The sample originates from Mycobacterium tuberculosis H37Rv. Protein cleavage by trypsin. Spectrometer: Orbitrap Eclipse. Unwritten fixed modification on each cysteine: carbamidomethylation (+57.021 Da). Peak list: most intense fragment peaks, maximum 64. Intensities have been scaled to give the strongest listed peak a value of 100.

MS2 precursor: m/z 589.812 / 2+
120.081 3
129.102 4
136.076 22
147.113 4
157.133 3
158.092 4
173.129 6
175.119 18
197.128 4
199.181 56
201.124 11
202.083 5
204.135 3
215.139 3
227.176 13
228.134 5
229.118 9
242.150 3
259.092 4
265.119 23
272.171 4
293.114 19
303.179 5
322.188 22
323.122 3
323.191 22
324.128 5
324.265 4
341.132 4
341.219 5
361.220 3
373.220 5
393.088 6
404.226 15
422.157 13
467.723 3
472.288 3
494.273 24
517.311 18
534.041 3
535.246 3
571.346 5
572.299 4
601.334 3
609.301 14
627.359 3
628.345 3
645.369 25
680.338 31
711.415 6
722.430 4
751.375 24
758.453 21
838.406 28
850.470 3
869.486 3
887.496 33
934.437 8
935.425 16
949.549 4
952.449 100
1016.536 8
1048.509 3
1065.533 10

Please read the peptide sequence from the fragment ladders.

From precursor m/z 589.812 and charge 2+, the neutral mass comes to 1177.609 Da.

Take water plus a proton (19.018) as the start and read the y series from the C-terminus:
y1 175.119: +156.101 = R
y2 322.188: +147.069 = F
y4 494.273: +172.085 = possibly A + T
y5 609.301: +115.028 = D
y6 680.338: +71.037 = A
y7 751.375: +71.037 = A
y8 838.406: +87.031 = S
y9 952.449: +114.043 = N
y10 1065.533: +113.084 = L/I
Step from the final y ion to the whole peptide (MH+): 113.08 = L/I

With a proton (1.007) as the starting point, the b ladder from the N-terminus reads:
b2 227.176: +226.169 = a gap consistent with L/I + L/I
b3 341.219: +114.043 = N

Together the steps give LLNSAAD[172.085]FR, with each open stretch written as its mass. Read L as L or I.

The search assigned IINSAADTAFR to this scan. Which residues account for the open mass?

- TA: calculated 172.085, observed 172.085
Total: 1177.609 Da calculated, 1177.609 Da from the precursor.

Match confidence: 0.99
Interpreted peaks:
m/z 175.119: y1+
m/z 322.188: y2+
m/z 494.273: y4+
m/z 609.301: y5+
m/z 680.338: y6+
m/z 751.375: y7+
m/z 838.406: y8+
m/z 952.449: y9+
m/z 1065.533: y10+
m/z 227.176: b2+
m/z 341.219: b3+
m/z 158.092: y1-NH3+
m/z 934.437: y9-H2O+
m/z 935.425: y9-NH3+
m/z 467.723: y9-H2O++
m/z 1048.509: y10-NH3+
m/z 199.181: a2+
m/z 202.083: int NS
m/z 228.134: int IN
m/z 120.081: Imm-F
Looks chimeric with: YEELQITAGR, charge 2, m/z 590.30; its peaks: b2+ 293.114, y3+ 303.179, y4+ 404.226, b3+ 422.157, y5+ 517.311, y6+ 645.369, y7+ 758.453, y8+ 887.496, y9+ 1016.536